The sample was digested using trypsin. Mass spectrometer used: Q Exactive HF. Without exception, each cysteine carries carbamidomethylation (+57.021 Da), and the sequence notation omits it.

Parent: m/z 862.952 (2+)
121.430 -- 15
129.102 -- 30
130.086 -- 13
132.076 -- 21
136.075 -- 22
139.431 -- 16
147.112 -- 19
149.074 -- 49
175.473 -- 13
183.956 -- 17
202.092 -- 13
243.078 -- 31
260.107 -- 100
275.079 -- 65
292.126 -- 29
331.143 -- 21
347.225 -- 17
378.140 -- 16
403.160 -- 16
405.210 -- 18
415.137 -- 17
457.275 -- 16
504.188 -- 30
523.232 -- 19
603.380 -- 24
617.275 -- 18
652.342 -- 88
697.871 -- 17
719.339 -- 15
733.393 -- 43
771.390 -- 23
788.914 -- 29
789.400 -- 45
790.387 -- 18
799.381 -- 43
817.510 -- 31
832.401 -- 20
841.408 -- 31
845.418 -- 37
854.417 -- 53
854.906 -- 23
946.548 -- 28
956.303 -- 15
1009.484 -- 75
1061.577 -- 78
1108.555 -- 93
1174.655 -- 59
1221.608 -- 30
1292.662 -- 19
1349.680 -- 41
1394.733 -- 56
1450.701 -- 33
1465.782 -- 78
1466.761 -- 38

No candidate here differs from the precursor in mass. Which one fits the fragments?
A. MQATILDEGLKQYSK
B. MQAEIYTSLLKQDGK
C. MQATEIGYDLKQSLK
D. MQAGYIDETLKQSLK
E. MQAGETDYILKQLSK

Candidate D: MQAGYIDETLKQSLK.

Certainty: 99%
Marked peaks: 147.112: y1, 347.225: y3, 603.380: y5, 817.510: y7, 946.548: y8, 1061.577: y9, 1174.655: y10, 1394.733: y12, 697.871: y12^2, 1465.782: y13, 733.393: y13^2, 260.107: b2, 331.143: b3, 129.102: y1-H2O, 130.086: y1-NH3, 457.275: y4-H2O, 788.914: y14-NH3^2, 243.078: b2-NH3, 854.417: p-NH3^2, 292.126: int(AGY), 405.210: int(AGYI), 136.075: imm(Y)
Further peaks fit a co-eluting peptide: NCTGAIVGYHPFGGFK (2+), giving 275.079: b2, 652.342: y6, 789.400: y7, 1009.484: y9, 1108.555: y10, 1292.662: y12